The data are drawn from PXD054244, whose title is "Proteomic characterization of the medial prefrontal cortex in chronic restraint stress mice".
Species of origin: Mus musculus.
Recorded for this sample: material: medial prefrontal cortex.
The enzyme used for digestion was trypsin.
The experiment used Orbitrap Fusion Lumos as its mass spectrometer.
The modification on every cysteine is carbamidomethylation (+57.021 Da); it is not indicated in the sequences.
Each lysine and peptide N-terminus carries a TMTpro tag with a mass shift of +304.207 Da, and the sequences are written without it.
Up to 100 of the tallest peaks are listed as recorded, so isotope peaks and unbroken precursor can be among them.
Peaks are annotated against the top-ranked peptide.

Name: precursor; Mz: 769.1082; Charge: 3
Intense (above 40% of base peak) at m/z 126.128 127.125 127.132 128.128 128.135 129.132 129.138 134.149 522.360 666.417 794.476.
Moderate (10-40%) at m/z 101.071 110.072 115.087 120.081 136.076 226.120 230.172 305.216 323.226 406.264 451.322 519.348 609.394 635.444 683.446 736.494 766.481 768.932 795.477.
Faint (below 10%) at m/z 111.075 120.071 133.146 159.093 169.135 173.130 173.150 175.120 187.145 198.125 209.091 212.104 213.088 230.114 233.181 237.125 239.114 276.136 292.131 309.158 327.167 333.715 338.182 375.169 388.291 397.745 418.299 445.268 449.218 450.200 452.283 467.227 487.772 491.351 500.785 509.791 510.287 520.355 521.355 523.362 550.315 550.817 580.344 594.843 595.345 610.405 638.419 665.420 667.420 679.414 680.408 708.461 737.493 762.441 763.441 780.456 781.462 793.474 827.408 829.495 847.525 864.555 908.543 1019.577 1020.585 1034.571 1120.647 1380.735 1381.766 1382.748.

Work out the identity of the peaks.
451.322 = y1 +K, 522.360 = y2 +A, 635.444 = y3 +L, 736.494 = y4 +T, 864.555 = y5 +Q, 406.264 = b1 +T, 519.348 = b2 +L, 666.417 = b3 +F, 794.476 = b4 +Q, 847.525 = y5-17, 491.351 = a2, 638.419 = a3, 766.481 = a4, 198.125 = internal QP-28, 212.104 = internal QT-18, 226.120 = internal QP, 230.114 = internal QT, 276.136 = internal FQ, 292.131 = internal YQ, 309.158 = internal PQT-18, 327.167 = internal PQT, 450.200 = internal GTYQ, 101.071 = immonium Q, 120.081 = immonium F, 136.076 = immonium Y, 305.216 = cleaved tag, 126.128 = tag reporter, 127.125 = tag reporter, 127.132 = tag reporter, 128.128 = tag reporter, 128.135 = tag reporter, 129.132 = tag reporter, 129.138 = tag reporter, 133.146 = tag reporter, 134.149 = tag reporter, 520.355 = b2+i, 523.362 = y2+i, 667.420 = b3+i, 737.493 = y4+i, 795.477 = b4+i

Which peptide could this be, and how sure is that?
{"TLFQPQTGTYQTLAK": 0.99}

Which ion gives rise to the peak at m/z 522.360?
m/z 522.360, ion y2, the last 2 residues (AK), charge 1+.